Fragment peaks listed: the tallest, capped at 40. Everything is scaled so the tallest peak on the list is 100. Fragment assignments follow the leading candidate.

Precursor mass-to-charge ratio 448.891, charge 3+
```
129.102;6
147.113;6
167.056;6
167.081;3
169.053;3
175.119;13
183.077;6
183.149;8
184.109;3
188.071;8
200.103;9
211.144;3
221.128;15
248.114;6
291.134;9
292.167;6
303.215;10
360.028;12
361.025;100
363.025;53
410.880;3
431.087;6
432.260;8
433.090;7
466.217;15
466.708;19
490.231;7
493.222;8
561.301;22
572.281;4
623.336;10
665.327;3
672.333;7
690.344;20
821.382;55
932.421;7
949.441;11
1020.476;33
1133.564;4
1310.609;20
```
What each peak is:
175.119	y1 +R
303.215	y2 +K
432.260	y3 +E
561.301	y4 +E
690.344	y5 +E
821.382	y6 +M
949.441	y7 +Q
1020.476	y8 +A
1133.564	y9 +L
410.880	y10(3+) +P
672.333	y5-H2O
932.421	y7-NH3
466.217	y7-H2O(2+)
466.708	y7-NH3(2+)
184.109	a2
183.149	internal-PL-CO
200.103	internal-AQ
211.144	internal-PL
Proposed peptide: NPLAQMEEEKR
Match probability: 99%
Could also be: none
PTMs: none; Share of listed intensity explained: 45%; Cleavages seen: 10 of 10; Precursor neutral mass: 1343.651 Da; Order not fixed by the main ion series: none

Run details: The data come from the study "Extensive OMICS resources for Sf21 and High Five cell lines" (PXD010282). Species listed for the study: Spodoptera frugiperda and Trichoplusia ni. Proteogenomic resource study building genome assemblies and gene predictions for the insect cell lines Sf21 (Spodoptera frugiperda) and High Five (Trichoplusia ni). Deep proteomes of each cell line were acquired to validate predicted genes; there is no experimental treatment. Sample details: strain: High Five; material: cells; extract: tryptic peptides, high pH reversed-phase prefractionated; method: MaxQuant Andromeda peak list, HCD FTMS. The proteins underwent trypsin digestion. Processing: isotope clusters collapsed and converted to charge 1; other peaks left as measured.